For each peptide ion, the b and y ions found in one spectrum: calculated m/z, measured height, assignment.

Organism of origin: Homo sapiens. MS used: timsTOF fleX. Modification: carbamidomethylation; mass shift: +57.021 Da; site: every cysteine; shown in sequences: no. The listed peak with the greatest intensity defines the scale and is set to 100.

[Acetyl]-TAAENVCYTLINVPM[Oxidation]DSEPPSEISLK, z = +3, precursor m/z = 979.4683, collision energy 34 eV
286.14	20	b3
347.23	26	y3
415.18	26	b4
435.75	65	y8++
529.23	18	b5
628.29	39	b6
674.82	40	y12++
723.35	100	y13++
772.88	31	y14++
773.44	15	y7
788.32	18	b7
829.90	50	y15++
870.49	40	y8
886.44	23	y16++
942.98	30	y17++
993.51	44	y18++
999.54	6	y9
1052.44	39	b9
1075.04	18	y19++
1086.57	11	y10
1155.06	24	y20++
1165.52	4	b10
1201.59	10	y11
1204.59	43	y21++
1261.61	20	y22++
1278.60	22	b11
1326.13	20	y23++
1445.68	5	y13
1491.71	21	b13

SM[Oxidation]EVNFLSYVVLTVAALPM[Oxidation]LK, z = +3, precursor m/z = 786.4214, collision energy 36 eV
235.07	29	b2
364.12	54	b3
463.19	15	b4
480.28	100	y9++
504.29	64	y4
577.23	27	b5
617.37	18	y5
688.41	64	y6
724.30	27	b6
759.44	41	y7
837.38	40	b7
858.51	70	y8
924.41	24	b8
959.56	78	y9
1072.64	15	y10
1087.48	39	b9
1171.71	12	y11
1186.54	22	b10
1285.61	15	b11

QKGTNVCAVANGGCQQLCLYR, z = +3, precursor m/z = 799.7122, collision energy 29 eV
338.18	100	y2
451.27	38	y3
611.30	83	y4
628.34	16	b6
724.38	67	y5
859.41	95	b8
1029.51	33	b10

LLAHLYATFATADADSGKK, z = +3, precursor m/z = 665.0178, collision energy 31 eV
275.21	24	y2
419.26	87	y4
435.27	28	b4
442.26	16	b8++
446.72	48	y9++
515.79	54	b9++
534.29	28	y5
548.36	26	b5
551.31	58	b10++
601.83	64	b11++
605.33	34	y6
711.42	26	b6
720.35	53	y7
723.35	39	y14++
779.89	53	y15++
782.46	21	b7
791.39	100	y8
883.50	27	b8
883.94	47	y17++
892.44	44	y9
963.47	83	y10
1030.57	6	b9
1101.61	39	b10
1110.54	13	y11
1211.59	18	y12

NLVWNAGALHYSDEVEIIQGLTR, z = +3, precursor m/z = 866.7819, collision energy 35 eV
228.13	21	b2
327.20	34	b3
344.21	21	y6++
389.25	5	y3
400.75	31	y7++
446.27	40	y4
513.28	24	b4
574.33	34	y5
620.32	40	b11++
627.32	22	b5
663.83	29	b12++
680.36	35	y12++
687.41	84	y6
698.36	53	b6
755.38	25	b7
761.89	20	y13++
785.87	50	b14++
800.50	27	y7
830.42	39	y14++
835.40	73	b15++
886.96	31	y15++
899.92	35	b16++
922.48	12	y16++
929.54	62	y8
939.50	22	b9
950.99	26	y17++
956.47	51	b17++
986.51	45	y18++
1013.01	39	b18++
1028.61	15	y9
1043.53	100	y19++
1076.56	12	b10
1077.04	25	b19++
1105.55	29	b20++
1136.57	79	y20++
1186.11	86	y21++
1212.61	15	b22++
1272.68	20	y11
1359.71	9	y12
1522.77	5	y13
1570.73	16	b14
1669.80	12	b15

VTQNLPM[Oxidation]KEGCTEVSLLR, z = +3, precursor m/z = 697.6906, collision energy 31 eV
329.18	58	b3
401.29	41	y3
409.24	70	y7++
443.22	18	b4
488.32	41	y4
517.77	67	y9++
529.27	50	b9++
556.31	44	b5
587.39	19	y5
716.43	39	y6
768.38	70	y13++
802.38	100	b14++
817.48	10	y7
824.92	53	y14++
881.94	62	y15++
945.97	65	y16++
977.51	42	y8
996.50	47	y17++
1057.53	36	b9
1114.56	19	b10

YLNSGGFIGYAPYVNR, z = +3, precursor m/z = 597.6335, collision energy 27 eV
324.68	43	y5++
388.23	21	y3
391.20	17	b3
478.23	24	b4
526.78	28	y9++
551.29	31	y4
592.27	13	b6
628.82	17	y11++
648.35	100	y5
719.38	26	y6
739.34	25	b7
852.43	21	b8
882.45	4	y7
909.45	26	b9
939.47	25	y8
1052.55	10	y9
1072.51	12	b10
1143.55	7	b11

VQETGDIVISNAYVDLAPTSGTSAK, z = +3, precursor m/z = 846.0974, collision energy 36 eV
357.18	40	b3
374.70	100	y8++
410.21	78	y9++
458.22	28	b4
463.25	62	y5
550.28	44	y6
743.36	25	b7
748.38	78	y8
819.42	64	y9
842.43	65	b8
932.50	14	y10
955.51	12	b9
1042.54	29	b10
1047.53	82	y11
1146.60	89	y12
1155.08	76	y23++
1156.58	62	b11
1227.62	47	b12